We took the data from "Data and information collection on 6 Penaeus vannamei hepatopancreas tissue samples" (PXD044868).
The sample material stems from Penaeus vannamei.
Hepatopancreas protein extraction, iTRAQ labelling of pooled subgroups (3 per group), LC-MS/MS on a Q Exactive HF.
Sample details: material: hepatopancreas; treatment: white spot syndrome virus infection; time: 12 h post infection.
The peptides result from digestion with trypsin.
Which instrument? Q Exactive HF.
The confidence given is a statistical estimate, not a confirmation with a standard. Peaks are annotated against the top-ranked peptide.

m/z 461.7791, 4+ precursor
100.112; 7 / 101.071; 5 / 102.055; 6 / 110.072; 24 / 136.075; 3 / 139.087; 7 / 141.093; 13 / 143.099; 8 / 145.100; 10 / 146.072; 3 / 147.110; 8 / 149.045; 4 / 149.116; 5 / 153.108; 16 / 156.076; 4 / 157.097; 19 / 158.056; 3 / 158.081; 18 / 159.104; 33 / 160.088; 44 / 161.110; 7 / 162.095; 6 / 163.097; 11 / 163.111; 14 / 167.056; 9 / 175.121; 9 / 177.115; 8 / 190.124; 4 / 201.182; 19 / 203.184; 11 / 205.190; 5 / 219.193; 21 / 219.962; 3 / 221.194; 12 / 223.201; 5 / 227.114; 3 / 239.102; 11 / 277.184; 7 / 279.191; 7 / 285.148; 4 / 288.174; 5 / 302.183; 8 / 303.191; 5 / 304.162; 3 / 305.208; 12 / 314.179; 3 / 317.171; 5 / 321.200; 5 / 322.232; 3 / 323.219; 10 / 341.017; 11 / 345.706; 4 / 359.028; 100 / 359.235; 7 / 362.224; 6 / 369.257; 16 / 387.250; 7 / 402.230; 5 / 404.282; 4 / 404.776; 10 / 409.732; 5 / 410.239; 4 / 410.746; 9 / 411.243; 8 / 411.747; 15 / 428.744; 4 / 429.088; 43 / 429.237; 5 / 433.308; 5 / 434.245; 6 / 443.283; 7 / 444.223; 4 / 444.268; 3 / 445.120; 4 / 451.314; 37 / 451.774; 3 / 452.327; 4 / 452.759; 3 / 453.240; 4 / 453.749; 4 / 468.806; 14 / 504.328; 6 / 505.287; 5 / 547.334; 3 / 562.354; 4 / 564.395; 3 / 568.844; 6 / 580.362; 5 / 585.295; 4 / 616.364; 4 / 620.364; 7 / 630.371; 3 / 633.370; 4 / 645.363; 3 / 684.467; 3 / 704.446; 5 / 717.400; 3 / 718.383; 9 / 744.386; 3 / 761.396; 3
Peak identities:
101.071: Imm-Q
102.055: Imm-E
305.208: cleaved tag
345.706: y3-H2O^2
369.257: b1^2
404.776: b2^2
433.308: y1-H2O
451.314: y1
468.806: b3^2
504.328: b4^2
568.844: b5^2
580.362: y2
Best match: (+304.21)-K(+304.21)AQAEQEK(+304.21) (90%)
Modifications: an iTRAQ 8-plex tag on the N-terminus, an iTRAQ 8-plex tag on K1 and an iTRAQ 8-plex tag on K8; Formula: C59[13C]21H138N21[15N]3O24; Explained intensity: 14%; Cleavages seen: 7 of 7; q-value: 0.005; Order not fixed by the main ion series: none